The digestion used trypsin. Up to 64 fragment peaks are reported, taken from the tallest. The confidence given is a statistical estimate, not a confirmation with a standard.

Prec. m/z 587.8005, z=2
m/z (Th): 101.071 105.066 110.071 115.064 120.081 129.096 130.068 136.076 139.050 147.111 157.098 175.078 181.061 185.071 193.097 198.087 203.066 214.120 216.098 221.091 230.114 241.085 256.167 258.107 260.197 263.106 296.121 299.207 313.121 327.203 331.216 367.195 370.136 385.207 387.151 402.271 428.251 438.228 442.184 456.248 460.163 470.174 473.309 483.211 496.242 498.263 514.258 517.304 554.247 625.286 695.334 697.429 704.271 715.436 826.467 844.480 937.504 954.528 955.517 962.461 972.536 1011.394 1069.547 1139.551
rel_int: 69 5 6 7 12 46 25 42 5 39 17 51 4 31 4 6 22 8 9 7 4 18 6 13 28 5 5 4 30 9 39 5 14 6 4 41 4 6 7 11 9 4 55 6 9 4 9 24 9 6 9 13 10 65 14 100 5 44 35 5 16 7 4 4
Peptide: DSQEELAAALK
Probability: 0.99
Other candidates: none
PTMs: none
Molecular formula: C49H83N13O20
Bonds covered: 7 of 10
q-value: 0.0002
Residues whose order the peaks leave open: D1-S2, E5-L6
Peak assignments: imm(Q) (101.07); y1 (147.11); int(SQ-18) (198.09); b2 (203.07); int(AAA) (214.12); int(SQ) (216.10); int(QE-28) (230.11); int(LAA) (256.17); int(QE) (258.11); y2 (260.20); int(LAAA) (327.20); int(ELAA) (385.21); int(QEE) (387.15); y4 (402.27); b4 (460.16); y5 (473.31); y7-18 (697.43); y7 (715.44); y8-18 (826.47); y8 (844.48); y9-18 (954.53); y9-17 (955.52); y9 (972.54)